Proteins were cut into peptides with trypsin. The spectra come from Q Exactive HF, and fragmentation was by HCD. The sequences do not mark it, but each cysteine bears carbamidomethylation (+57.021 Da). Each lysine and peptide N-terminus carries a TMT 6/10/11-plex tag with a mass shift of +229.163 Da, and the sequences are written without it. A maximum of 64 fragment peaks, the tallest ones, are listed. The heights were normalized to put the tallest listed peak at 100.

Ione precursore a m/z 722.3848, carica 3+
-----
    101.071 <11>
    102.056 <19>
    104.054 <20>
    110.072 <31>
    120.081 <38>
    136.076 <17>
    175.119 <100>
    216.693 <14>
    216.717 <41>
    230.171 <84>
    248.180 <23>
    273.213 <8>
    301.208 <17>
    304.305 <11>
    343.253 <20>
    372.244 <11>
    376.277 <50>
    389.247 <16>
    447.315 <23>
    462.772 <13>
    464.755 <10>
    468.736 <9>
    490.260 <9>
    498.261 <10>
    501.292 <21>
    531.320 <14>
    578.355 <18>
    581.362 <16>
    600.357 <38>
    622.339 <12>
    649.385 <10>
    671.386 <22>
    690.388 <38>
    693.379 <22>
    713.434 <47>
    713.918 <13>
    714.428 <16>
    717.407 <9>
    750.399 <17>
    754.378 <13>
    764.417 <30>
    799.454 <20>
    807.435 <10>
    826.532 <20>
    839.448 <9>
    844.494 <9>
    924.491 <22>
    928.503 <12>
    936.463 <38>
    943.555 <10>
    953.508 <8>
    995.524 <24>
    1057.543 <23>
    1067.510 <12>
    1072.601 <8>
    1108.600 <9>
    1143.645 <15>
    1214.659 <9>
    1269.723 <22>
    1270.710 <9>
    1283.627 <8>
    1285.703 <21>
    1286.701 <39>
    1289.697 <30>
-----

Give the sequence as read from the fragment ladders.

Precursor (3+) at m/z 722.3848: neutral mass 2164.133 Da.

y ions, from the C-terminus, starting at water plus a proton (19.018):
y1 175.119: +156.101 = R
y3 498.261: +323.142 = a mass that would fit H + W
y5 754.378: +256.117 = a mass that would fit Q + Q
y7 924.491: +170.113 = a mass that would fit A + V, or G + L/I
y8 995.524: +71.033 = A
y9 1108.600: +113.076 = L/I
From the last y ion to the intact peptide (MH+): 1056.54 = a gap of unknown composition

b series, read from the N-terminus, beginning at a proton (1.007):
b1 343.253: +342.246 = L/I with the terminal +229.16
b3 600.357: +257.104 = a mass that would fit A + W, or E + Q
b4 671.386: +71.029 = A
b5 799.454: +128.068 = Q
b6 928.503: +129.049 = E
b7 1057.543: +129.040 = E

So far the sequence reads L<257.104>AQEELA<170.113><256.117><323.142>R, with masses in place of the unread parts. L = Leu or Ile.

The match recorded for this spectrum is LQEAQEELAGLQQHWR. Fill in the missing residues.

257.104 Da is QE, whose residues add up to 257.101.
170.113 Da is GL, whose residues add up to 170.106.
256.117 Da is QQ, whose residues add up to 256.117.
323.142 Da is HW, whose residues add up to 323.138.
The whole peptide comes to 2164.123 Da, against 2164.133 measured.

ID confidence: almost certain, 99%
Fragment ions:
imm(Q) 101.07
imm(E) 102.06
imm(H) 110.07
y(1) 175.12
whole tag 230.17
b(1) 343.25
y(3) 498.26
b(3) 600.36
b(4) 671.39
y(5) 754.38
b(5) 799.45
y(7) 924.49
b(6) 928.50
y(8) 995.52
b(7) 1057.54
y(9) 1108.60